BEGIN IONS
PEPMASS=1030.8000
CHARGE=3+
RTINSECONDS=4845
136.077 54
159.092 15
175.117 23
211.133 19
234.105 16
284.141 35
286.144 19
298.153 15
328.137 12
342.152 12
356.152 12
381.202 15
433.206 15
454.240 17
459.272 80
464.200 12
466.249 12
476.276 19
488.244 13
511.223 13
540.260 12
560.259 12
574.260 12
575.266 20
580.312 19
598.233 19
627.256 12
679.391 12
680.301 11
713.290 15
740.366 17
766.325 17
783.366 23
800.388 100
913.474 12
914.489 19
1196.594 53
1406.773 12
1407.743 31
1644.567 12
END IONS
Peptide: AYDNDEGPNTGGMGAYAPLPWLPEDGVQR
Reliability: 0.60
Precursor neutral mass: 3089.378 Da
Fragment assignments:
800.388,y7+
459.272,y4+
136.077,imm(Y)
1196.594,y10+
284.141,int PW
175.117,y1+
783.366,y7-NH3+
159.092,imm(W)
913.474,y8+

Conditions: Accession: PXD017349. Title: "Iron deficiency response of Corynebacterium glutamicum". The sample analysed here came from Corynebacterium glutamicum ATCC 13032. Sample details: strain: ATCC 13032; genotype: wild type; material: cells; medium: glucose minimal medium; time: late exponential phase; treatment: regular iron; dose: 36 µM iron. Digestion enzyme: trypsin. Acquired on TripleTOF 6600.